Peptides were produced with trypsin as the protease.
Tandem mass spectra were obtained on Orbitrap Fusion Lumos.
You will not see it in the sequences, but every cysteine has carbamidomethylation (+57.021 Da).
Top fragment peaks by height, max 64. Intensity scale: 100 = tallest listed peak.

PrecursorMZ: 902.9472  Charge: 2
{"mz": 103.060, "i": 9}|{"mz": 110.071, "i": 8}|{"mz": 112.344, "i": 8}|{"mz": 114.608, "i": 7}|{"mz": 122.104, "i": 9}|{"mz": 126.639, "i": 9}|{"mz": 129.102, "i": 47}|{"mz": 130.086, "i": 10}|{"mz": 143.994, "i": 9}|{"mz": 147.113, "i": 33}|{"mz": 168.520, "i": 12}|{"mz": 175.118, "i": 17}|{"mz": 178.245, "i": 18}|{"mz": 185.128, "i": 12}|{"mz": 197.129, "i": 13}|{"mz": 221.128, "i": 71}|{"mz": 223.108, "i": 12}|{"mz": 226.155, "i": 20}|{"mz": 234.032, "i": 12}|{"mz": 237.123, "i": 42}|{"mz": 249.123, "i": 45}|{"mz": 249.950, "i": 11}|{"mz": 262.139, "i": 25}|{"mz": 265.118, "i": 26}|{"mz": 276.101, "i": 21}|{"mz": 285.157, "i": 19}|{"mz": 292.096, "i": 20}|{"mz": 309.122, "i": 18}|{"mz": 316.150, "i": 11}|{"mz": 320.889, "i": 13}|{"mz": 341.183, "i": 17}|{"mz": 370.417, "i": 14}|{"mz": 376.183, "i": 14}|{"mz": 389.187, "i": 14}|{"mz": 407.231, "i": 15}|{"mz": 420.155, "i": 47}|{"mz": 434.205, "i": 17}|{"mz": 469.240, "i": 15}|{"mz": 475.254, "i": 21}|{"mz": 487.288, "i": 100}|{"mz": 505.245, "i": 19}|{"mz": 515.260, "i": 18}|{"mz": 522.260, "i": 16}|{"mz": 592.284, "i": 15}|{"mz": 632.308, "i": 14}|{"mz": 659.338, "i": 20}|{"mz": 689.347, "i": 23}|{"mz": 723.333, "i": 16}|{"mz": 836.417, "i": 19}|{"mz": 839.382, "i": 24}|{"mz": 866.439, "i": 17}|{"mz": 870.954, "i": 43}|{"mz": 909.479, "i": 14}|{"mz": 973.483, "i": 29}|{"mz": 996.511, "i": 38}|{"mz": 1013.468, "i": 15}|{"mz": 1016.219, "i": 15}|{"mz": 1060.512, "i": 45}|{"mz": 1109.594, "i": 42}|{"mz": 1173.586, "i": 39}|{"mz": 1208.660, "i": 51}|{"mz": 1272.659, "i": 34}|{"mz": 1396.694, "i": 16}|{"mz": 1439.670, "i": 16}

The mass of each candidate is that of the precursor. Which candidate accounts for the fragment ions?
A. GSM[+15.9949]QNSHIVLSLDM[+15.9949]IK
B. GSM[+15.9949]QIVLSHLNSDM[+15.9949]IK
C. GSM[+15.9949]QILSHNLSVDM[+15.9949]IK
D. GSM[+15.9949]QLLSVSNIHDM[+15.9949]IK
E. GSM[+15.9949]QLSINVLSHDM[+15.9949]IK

Answer: B (GSM[+15.9949]QIVLSHLNSDM[+15.9949]IK). The b and y ion matches total 5 for A, 12 for B, 6 for C, 7 for D and 6 for E.

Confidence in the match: very strong, 99%
Peak identities:
1208.66: y11-CH4SO
129.10: y1-H2O
420.16: b4
1060.51: y9
870.95: prec-CH4SO^2
1109.59: y10-CH4SO
1173.59: y10
996.51: y9-CH4SO
1272.66: y11
147.11: y1
973.48: y8
659.34: y6-CH4SO
292.10: b3
836.42: y7
522.26: y4
723.33: y6
469.24: b5-CH4SO
407.23: y3
909.48: y8-CH4SO
389.19: int(M[+15.9949]QI)
632.31: b6
130.09: y1-NH3
110.07: immonium H